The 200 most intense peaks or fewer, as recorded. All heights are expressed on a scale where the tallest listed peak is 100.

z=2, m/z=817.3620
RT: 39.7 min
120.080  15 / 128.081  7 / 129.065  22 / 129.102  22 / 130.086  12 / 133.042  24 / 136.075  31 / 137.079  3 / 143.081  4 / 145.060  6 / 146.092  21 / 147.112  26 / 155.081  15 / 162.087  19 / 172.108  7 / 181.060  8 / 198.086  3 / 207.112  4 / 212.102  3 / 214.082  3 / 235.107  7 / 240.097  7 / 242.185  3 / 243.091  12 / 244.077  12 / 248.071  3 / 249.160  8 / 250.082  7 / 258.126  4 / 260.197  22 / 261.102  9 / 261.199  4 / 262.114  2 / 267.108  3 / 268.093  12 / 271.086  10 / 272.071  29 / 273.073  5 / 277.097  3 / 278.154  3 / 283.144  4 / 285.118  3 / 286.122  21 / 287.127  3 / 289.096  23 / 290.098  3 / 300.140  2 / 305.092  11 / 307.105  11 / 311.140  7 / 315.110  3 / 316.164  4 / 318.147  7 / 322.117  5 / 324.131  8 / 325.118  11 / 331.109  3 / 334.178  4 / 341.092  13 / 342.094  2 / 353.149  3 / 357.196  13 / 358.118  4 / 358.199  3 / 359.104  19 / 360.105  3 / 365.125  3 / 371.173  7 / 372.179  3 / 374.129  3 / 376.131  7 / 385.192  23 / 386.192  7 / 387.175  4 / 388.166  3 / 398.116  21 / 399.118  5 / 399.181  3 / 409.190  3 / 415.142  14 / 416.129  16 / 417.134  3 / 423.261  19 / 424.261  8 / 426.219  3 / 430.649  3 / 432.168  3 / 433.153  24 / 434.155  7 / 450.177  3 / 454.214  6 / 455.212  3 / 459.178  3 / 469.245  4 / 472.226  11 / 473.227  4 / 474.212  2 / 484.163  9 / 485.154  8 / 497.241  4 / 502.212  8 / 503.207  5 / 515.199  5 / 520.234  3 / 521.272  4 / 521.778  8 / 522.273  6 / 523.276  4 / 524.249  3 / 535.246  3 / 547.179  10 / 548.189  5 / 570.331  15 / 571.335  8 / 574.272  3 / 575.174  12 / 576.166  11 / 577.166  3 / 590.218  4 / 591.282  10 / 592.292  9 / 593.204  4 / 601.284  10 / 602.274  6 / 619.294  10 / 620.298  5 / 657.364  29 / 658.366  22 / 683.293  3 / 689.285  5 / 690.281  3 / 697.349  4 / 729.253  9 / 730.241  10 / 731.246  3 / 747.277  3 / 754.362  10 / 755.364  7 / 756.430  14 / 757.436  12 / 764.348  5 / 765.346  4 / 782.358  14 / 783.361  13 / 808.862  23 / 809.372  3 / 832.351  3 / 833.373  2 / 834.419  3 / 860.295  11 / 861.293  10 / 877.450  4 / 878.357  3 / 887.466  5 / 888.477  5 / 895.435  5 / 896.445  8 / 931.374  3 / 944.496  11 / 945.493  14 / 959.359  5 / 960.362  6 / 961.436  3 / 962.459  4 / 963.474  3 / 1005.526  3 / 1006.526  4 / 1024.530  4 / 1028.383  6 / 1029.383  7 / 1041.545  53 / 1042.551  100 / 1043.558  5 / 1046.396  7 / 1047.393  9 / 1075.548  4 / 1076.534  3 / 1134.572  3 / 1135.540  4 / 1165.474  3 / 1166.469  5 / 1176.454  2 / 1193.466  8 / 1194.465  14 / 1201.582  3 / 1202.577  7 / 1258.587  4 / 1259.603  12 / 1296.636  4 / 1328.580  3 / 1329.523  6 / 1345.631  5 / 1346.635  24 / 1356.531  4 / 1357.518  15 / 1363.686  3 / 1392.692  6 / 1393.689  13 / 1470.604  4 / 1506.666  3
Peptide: QC(cam)SGC(cam)PGMVSFYIK 99%
Modifications: carbamidomethylation on C2 and carbamidomethylation on C5; Chemical formula: C70H108N18O21S3; Mass error: -0.3 ppm; Matched intensity: 52%; Protein: Cystathionine gamma-lyase (Cth, Q8VCN5); Measured neutral mass: 1632.709 Da; Order taken from the database: Q1-C2
Matched peaks: imm F = 120.08, y(1)-H2O = 129.10, y(1)-NH3 = 130.09, imm C(cam) = 133.04, imm Y = 136.08, imm Y M+1 = 137.08, internal SG = 145.06, y(1) = 147.11, internal PG = 155.08, internal SF-CO = 207.11, internal SF = 235.11, y(2)-H2O = 242.19, internal C(cam)S = 248.07, y(2) = 260.20, a(2) = 261.10, y(2) M+1 = 261.20, b(2)-H2O = 271.09, b(2)-NH3 = 272.07, b(2)-NH3 M+1 = 273.07, internal FY-CO = 283.14, internal PGM = 286.12, internal PGM M+1 = 287.13, b(2) = 289.10, b(2) M+1 = 290.10, internal MVS-H2O = 300.14, internal C(cam)SG = 305.09, internal FY = 311.14, internal GC(cam)P = 315.11, internal VSF-H2O = 316.16, internal MVS = 318.15, internal VSF = 334.18, b(3)-H2O = 358.12, b(3)-NH3 = 359.10, b(3)-NH3 M+1 = 360.11, b(3) = 376.13, internal PGMV = 385.19, internal PGMV M+1 = 386.19, b(4)-H2O = 415.14, b(4)-NH3 = 416.13, b(4)-NH3 M+1 = 417.13, y(3) = 423.26, y(3) M+1 = 424.26, b(4) = 433.15, b(4) M+1 = 434.16, internal PGMVS = 472.23, internal PGMVS M+1 = 473.23, internal VSFY = 497.24, y(9)^2 = 521.27, y(4) = 570.33, y(4) M+1 = 571.34, b(5)-H2O = 575.17, b(5)-NH3 = 576.17, b(5)-NH3 M+1 = 577.17, y(10)^2 = 601.28, internal PGMVSF = 619.29, internal PGMVSF M+1 = 620.30, y(5) = 657.36, y(5) M+1 = 658.37, b(7)-H2O = 729.25, b(7)-NH3 = 730.24, b(7)-NH3 M+1 = 731.25, y(6) = 756.43, y(6) M+1 = 757.44, p-NH3^2 = 808.86, b(8)-H2O = 860.30, b(8)-H2O M+1 = 861.29, y(7) = 887.47, y(7) M+1 = 888.48, y(8) = 944.50, b(9)-H2O = 959.36, b(9)-H2O M+1 = 960.36, y(9)-NH3 = 1024.53, y(9) = 1041.55, b(10)-H2O = 1046.40, b(10)-H2O M+1 = 1047.39, b(11)-H2O = 1193.47, y(10) = 1201.58, y(11) = 1258.59, y(12)-NH3 = 1328.58, y(12) = 1345.63, b(12)-H2O = 1356.53, b(12)-NH3 = 1357.52, b(13)-NH3 = 1470.60

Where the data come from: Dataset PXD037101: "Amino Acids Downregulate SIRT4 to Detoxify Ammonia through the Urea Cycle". Biological source: Mus musculus. The sample was digested using trypsin. Mass spectrometer: Orbitrap Fusion Lumos. Fragmentation method: HCD.